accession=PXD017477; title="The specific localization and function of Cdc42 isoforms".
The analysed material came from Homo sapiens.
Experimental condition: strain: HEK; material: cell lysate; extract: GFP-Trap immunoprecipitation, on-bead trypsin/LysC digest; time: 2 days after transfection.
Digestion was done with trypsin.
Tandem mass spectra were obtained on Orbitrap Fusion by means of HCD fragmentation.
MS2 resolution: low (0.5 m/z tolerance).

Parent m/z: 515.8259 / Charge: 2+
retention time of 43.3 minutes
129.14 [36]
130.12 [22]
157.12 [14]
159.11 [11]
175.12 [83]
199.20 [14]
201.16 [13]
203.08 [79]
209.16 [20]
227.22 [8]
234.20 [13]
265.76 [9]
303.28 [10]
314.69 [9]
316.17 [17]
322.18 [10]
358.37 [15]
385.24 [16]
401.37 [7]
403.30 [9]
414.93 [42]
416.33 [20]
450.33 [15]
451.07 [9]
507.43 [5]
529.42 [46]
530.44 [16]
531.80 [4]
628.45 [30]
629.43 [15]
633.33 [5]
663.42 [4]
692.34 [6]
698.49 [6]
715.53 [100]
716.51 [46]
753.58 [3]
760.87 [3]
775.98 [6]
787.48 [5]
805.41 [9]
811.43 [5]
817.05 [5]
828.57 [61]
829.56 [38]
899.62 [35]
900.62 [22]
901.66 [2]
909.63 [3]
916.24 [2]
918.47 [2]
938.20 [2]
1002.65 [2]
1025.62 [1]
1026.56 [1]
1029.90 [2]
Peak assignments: 303.28 is y2, 416.33 is y3, 529.42 is y4, 628.45 is y5, 314.69 is y5++, 715.53 is y6, 358.37 is y6++, 828.57 is y7, 414.93 is y7++, 899.62 is y8, 450.33 is y8++, 203.08 is b2, 316.17 is b3, 403.30 is b4, 157.12 is y1-H2O, 698.49 is y6-NH3, 811.43 is y7-NH3, 385.24 is b4-H2O, 175.12 is y1 or a2, 530.44 is y4 isotope, 629.43 is y5 isotope, 716.51 is y6 isotope, 829.56 is y7 isotope, 900.62 is y8 isotope
Candidate: MALSVLLKR
Conf.: 0.99
Runners-up: n/a
Mods: none
Elemental formula: C46H87N13O11S
Bonds covered: 7 of 8
Protein's organism: Homo sapiens
Precursor neutral mass: 1029.637 Da
Stretches of unproven order: K8-R9